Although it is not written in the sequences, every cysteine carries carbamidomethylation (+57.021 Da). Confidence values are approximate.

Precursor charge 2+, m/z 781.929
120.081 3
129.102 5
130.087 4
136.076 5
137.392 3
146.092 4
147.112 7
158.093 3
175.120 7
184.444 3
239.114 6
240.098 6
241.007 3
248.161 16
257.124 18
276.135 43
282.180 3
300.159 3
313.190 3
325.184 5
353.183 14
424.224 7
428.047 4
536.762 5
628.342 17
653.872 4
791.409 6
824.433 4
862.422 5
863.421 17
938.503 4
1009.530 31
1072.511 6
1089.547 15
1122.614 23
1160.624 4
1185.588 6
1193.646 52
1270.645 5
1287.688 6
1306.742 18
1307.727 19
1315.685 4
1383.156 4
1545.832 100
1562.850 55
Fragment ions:
m/z 147.112: y1+ +K
m/z 248.161: y2+ +T
m/z 1009.530: y9+
m/z 1122.614: y10+ +I
m/z 1193.646: y11+ +A
m/z 1306.742: y12+ +I
m/z 653.872: y12++
m/z 257.124: b2+ +QQ
m/z 938.503: b9+
m/z 1089.547: b10+ +E[Cation:Na]
m/z 1315.685: b12+ +LL
m/z 129.102: y1-H2O+
m/z 130.087: y1-NH3+
m/z 239.114: b2-H2O+
m/z 240.098: b2-NH3+
m/z 353.183: b3-NH3+
m/z 424.224: b4-NH3+
m/z 1072.511: b10-NH3+
m/z 1185.588: b11-NH3+
m/z 1562.850: precursor+
Proposed sequence: QQIAIANAQELLTK and a sodium ion in place of a proton (+21.982 Da), position not fixed by the fragments
Conf.: 0.90
Observed mass: 1561.843 Da

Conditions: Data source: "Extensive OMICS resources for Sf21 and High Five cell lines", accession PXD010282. Species in the dataset: Spodoptera frugiperda and Trichoplusia ni. The sample: strain: High Five; material: cells; extract: tryptic peptides, high pH reversed-phase prefractionated; method: MaxQuant Andromeda peak list, HCD FTMS. Protease: trypsin. Charge deconvolution was applied to those fragments whose charge was readable.